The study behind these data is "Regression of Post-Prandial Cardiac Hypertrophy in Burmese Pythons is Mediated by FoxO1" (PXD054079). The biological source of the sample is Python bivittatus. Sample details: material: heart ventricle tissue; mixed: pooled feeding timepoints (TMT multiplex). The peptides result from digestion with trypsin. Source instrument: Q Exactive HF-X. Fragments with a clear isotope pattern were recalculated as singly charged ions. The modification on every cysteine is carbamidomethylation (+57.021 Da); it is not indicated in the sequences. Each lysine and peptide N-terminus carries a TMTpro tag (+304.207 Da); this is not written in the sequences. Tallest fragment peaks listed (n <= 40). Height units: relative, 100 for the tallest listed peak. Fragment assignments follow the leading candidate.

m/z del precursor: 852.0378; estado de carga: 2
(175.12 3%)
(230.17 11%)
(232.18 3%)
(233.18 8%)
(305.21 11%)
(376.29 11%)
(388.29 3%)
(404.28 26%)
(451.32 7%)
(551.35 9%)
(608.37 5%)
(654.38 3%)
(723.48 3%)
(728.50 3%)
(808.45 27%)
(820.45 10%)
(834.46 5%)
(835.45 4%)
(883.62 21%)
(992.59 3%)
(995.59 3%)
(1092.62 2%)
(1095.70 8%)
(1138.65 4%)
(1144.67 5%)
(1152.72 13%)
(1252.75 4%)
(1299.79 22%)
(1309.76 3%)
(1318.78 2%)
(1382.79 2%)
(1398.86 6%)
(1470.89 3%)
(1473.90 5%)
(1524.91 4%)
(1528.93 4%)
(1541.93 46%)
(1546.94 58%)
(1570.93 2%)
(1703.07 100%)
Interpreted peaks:
* 305.21 = tag ion
* 376.29 = a1
* 404.28 = b1
* 451.32 = y1
* 551.35 = b2
* 608.37 = b3
* 820.45 = b5
* 883.62 = y2
* 1095.70 = y4
* 1152.72 = y5
* 1252.75 = b6
* 1299.79 = y6
* 1703.07 = precursor
Putative peptide: VFGPDKK (0.98)
Elemental formula: C61[13C]21H134N12[15N]6O19 | Calculated monoisotopic mass: 1702.0599 Da | Mass error: +0.7 ppm | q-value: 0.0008 | Peptide ends: one end was not made by the enzyme